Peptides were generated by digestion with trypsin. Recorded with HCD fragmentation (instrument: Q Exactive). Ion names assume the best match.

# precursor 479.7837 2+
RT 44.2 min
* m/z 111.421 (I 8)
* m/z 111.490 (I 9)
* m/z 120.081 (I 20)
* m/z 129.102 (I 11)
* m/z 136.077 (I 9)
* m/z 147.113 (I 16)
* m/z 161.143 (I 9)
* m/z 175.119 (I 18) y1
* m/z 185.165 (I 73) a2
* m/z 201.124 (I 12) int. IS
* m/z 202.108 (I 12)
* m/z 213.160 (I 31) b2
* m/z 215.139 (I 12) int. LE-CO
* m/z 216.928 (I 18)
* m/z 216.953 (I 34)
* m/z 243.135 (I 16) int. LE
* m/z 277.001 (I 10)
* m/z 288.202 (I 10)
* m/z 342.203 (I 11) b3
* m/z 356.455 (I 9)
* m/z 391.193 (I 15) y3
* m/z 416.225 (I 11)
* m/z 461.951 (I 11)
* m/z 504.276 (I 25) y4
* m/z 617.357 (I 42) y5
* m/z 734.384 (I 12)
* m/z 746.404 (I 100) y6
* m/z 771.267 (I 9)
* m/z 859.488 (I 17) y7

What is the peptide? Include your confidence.
VLELISER 99%